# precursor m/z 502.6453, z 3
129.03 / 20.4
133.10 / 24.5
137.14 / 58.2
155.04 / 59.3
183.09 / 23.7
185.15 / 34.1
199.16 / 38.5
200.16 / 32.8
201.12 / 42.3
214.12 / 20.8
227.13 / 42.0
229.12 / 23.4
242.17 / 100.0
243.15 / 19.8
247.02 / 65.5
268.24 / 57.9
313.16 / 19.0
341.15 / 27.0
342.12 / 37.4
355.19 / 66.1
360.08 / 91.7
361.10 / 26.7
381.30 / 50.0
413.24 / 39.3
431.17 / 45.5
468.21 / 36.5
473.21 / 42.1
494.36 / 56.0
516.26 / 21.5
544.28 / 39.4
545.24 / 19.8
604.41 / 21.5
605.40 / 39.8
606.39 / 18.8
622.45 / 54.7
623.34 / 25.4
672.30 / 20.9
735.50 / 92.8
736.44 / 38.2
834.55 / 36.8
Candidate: MDILAQVLQILLK[Label:13C(6)15N(2)] (confident)
Cleavages seen: 11 of 12; Precursor neutral mass: 1504.914 Da
Marked peaks: [(137.14, "y1-H2O+"), (155.04, "y1+"), (229.12, "b2-H2O+"), (247.02, "b2+"), (268.24, "y2+"), (342.12, "b3-H2O+"), (360.08, "b3+"), (361.10, "b3+ M+1"), (381.30, "y3+"), (473.21, "b4+"), (494.36, "y4+"), (516.26, "a5+"), (544.28, "b5+"), (604.41, "y5-H2O+"), (622.45, "y5+"), (623.34, "y5+ M+1"), (672.30, "b6+"), (735.50, "y6+"), (736.44, "y6+ M+1"), (834.55, "y7+")]

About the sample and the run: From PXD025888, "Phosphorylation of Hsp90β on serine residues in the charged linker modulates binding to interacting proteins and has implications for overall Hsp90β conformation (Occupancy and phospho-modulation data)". Derived from Homo sapiens. MS instrument: Orbitrap Fusion. MS2 resolution: low (0.5 m/z tolerance).